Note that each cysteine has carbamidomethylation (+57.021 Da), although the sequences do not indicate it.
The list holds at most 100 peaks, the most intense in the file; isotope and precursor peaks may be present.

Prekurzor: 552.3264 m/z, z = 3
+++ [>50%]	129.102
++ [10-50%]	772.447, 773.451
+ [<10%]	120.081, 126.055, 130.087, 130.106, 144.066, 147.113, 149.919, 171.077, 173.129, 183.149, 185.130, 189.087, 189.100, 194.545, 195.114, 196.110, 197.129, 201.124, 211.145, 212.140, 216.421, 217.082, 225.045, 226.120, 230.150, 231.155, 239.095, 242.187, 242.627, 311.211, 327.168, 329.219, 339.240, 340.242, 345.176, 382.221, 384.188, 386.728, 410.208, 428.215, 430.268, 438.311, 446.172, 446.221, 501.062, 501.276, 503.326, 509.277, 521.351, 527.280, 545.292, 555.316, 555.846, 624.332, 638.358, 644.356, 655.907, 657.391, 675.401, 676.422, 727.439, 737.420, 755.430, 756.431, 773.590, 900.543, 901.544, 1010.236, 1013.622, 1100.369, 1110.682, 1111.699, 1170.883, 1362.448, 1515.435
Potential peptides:
1. DTKTVPLKPQRPFK: 0.99
Elemental formula: C76H127N21O20; Precursor mass error: +0.4 ppm; Intensity explained: 76%; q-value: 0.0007; Protein: pyruvate dehydrogenase (acetyl-transferring) (LtaPh_1813400, A0A640KF87); Location: 11-24; Precursor neutral mass: 1653.957 Da; Stretches of unproven order: D1-T2, Q10-F13
Ion assignments: 147.113 y1 +K, 675.401 y5, 772.447 y6 +P, 386.728 y6^2, 900.543 y7 +K, 1013.622 y8 +L, 1110.682 y9 +P, 555.846 y9^2, 655.907 y11^2 +TV, 217.082 b2 +DT, 345.176 b3 +K, 446.221 b4 +T, 545.292 b5 +V, 755.430 b7 +PL, 129.102 y1-18, 130.087 y1-17, 327.168 b3-18, 428.215 b4-18, 527.280 b5-18, 624.332 b6-18, 737.420 b7-18, 189.087 a2, 727.439 a7, 311.211 KTV-18 internal, 329.219 KTV internal, 339.240 PLK internal, 382.221 PQR internal, 430.268 TKTV internal, 438.311 VPLK internal, 120.081 F immonium, 130.106 y1-18 13C, 340.242 PLK internal 13C, 756.431 b7 13C, 773.451 y6 13C, 901.544 y7 13C

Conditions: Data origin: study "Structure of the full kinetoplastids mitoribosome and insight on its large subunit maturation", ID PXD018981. Species in the dataset: Leishmania tarentolae and Trypanosoma cruzi cruzi. Peptides were generated by digestion with trypsin. The instrument in this experiment was Q Exactive.